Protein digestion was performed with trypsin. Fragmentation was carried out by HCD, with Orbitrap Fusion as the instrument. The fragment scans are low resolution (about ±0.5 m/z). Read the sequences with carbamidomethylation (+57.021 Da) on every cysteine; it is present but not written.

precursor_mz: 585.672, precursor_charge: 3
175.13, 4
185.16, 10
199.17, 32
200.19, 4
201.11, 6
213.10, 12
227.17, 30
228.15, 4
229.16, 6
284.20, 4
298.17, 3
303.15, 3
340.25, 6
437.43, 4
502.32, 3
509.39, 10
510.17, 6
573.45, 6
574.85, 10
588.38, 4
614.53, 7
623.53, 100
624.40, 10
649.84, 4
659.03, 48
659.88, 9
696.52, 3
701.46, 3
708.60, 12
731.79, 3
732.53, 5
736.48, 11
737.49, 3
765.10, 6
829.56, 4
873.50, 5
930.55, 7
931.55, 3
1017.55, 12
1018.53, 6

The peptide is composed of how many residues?
It contains 16 residues.

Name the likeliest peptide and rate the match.
LLIVAPMSGHYATLLR
Conf.: 98%
Not ruled out: none

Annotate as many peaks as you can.
- y1+, 175.13
- a2+, 199.17
- y3++, 201.11
- b2+, 227.17
- b3+, 340.25
- y7++, 437.43
- y4+, 502.32
- y9++, 509.39
- y5+, 573.45
- y10++, 574.85
- y11++, 623.53
- y12-H2O++, 649.84
- y12++, 659.03
- y13++, 708.60
- y6+, 736.48
- y6+ isotope, 737.49
- y14++, 765.10
- y7+, 873.50
- y8+, 930.55
- y8+ isotope, 931.55
- y9+, 1017.55
- y9+ isotope, 1018.53

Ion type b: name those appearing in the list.
b2 and b3.

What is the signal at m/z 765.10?
The signal at m/z 765.10 is annotated y14++: the last 14 residues (IVAPMSGHYATLLR), charge 2+.